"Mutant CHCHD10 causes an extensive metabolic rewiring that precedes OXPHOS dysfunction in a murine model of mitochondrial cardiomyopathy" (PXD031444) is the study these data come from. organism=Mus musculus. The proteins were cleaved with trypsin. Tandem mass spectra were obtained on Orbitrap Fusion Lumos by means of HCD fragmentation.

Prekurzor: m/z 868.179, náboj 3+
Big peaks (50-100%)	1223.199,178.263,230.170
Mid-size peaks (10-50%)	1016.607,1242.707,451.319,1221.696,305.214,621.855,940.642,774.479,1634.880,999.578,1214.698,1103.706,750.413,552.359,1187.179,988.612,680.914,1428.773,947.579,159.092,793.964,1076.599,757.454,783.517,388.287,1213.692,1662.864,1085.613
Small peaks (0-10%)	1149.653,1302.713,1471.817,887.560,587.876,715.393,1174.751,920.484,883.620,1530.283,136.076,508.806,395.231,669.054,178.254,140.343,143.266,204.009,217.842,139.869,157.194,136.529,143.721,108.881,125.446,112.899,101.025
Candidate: [TMTpro]-ARLEIEPEWAYGK[TMTpro]K[TMTpro] (very strong)
Modifications: a TMTpro tag on the N-terminus, a TMTpro tag on K13 and a TMTpro tag on K14 | Chemical formula: C102[13C]21H195N23[15N]6O31 | Monoisotopic mass: 2601.5100 Da | Intensity explained: 48% | Protein match: Peptidyl-prolyl cis-trans isomerase FKBP3 (Fkbp3, Q62446) | Residues: 188-201 | Protein's organism: Mus musculus
Annotation: immonium Y = 136.076 | immonium W = 159.092 | tag ion = 305.214 | y1+ = 451.319 | b6++ = 508.806 | y4++ = 552.359 | y5++ = 587.876 | b8++ = 621.855 | y6++ = 680.914 | b10++ = 750.413 | b4-NH3+ = 757.454 | b4+ = 774.479 | y8++ = 793.964 | y2+ = 883.620 | b5+ = 887.560 | y3+ = 940.642 | a6+ = 988.612 | b6-NH3+ = 999.578 | b6+ = 1016.607 | b13++ = 1076.599 | y4+ = 1103.706 | y5+ = 1174.751 | a8+ = 1214.698 | b8+ = 1242.707 | b9+ = 1428.773 | a11+ = 1634.880 | b11+ = 1662.864